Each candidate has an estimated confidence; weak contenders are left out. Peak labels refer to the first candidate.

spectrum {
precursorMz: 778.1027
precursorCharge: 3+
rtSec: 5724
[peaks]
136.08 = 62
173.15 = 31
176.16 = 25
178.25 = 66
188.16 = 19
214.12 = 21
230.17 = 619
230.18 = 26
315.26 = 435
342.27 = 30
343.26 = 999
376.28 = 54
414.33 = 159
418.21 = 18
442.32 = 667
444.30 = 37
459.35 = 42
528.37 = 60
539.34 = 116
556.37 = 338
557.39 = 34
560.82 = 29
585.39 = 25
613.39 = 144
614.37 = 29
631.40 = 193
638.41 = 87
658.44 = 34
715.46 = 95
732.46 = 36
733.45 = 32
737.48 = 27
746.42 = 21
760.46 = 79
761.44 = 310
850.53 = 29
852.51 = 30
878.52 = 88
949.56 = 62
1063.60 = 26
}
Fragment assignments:
mz,ion
376.28,y(1)+
539.34,y(2)+
638.41,y(3)+
737.48,y(4)+
852.51,y(5)+
343.26,b(1)+
444.30,b(2)+
557.39,b(3)+
658.44,b(4)+
715.46,b(5)+
878.52,b(6)+
949.56,b(7)+
1063.60,b(8)+
315.26,a(1)+
850.53,a(6)+
136.08,imm Y
230.17,intact tag
Match: [+229.1629]-ITITGYANGTSTADVVYK[+229.1629]
Match confidence: firm, 99%
PTMs: a TMT 6/10/11-plex tag on the N-terminus and a TMT 6/10/11-plex tag on K18
Theoretical neutral mass: 2331.2728 Da
Bonds covered: 13 of 17
From protein: Prepilin-type N-terminal cleavage/methylation domain-containing protein (Dhaf_3556, B8FQB3)
Location: 130-147
Organism: Desulfitobacterium hafniense
Observed mass: 2331.286 Da

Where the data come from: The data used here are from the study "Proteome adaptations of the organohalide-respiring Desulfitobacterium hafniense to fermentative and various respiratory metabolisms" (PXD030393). Source species: Desulfitobacterium hafniense DCB-2. The sample: strain: DCB-2; material: cells; extract: OFF-Gel peptide fraction; fraction: 06. Enzyme used for proteolysis: trypsin. The measurements used Orbitrap Fusion Lumos as the mass spectrometer and HCD for fragmentation.